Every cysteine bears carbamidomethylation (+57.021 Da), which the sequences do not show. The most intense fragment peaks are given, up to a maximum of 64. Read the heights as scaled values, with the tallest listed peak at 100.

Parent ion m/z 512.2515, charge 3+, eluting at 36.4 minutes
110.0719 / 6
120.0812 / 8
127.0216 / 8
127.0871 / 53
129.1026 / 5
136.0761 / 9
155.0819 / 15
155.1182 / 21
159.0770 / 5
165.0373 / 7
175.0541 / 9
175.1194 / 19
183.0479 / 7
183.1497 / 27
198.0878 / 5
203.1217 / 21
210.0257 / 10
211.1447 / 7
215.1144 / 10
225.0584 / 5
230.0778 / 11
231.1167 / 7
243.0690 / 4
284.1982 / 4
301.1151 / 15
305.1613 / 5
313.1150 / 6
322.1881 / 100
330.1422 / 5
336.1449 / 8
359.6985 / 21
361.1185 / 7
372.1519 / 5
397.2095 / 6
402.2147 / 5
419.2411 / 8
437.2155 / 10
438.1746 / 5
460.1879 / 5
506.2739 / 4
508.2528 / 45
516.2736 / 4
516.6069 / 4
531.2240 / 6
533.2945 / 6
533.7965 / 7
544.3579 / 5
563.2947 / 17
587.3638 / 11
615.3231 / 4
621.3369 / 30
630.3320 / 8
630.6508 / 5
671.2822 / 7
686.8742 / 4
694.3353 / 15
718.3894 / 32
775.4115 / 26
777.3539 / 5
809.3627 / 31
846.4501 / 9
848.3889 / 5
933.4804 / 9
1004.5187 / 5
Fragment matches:
- imm(F), 120.0812
- internal GP-CO, 127.0871
- internal GP, 155.0819
- internal AS, 159.0770
- y1+, 175.1194
- internal PI-CO, 183.1497
- a2+, 203.1217
- internal PI, 211.1447
- internal ND, 230.0778
- b2+, 231.1167
- internal NDA, 301.1151
- y2-NH3+, 305.1613
- y2+, 322.1881
- y6++, 359.6985
- internal MND, 361.1185
- internal NDAA, 372.1519
- internal PIAD, 397.2095
- y3+, 437.2155
- b4+, 460.1879
- y4+, 508.2528
- b5+, 531.2240
- y5+, 621.3369
- b7-H2O+, 671.2822
- y6+, 718.3894
- y7+, 775.4115
- y8+, 846.4501
- y9+, 933.4804
- y10+, 1004.5187
Rank 1: VMNDAASAGPIADFR (confident)
Modified residues: none
Chemical formula: C65H103N19O22S
Calculated monoisotopic mass: 1533.7246 Da
Error: +5.3 ppm
Matched intensity: 65%
Bond coverage: 12 of 14
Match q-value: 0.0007
Species: Candidatus Nitrospira
Precursor neutral mass: 1533.733 Da
Order taken from the database: V1-M2, N3-D4

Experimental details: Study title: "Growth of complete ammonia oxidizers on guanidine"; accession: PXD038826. organism=Candidatus Nitrospira inopinata. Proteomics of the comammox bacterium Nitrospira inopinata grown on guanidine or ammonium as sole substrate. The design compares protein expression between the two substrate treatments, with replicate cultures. Digest: trypsin. Fragmentation: HCD; instrument: Q Exactive HF.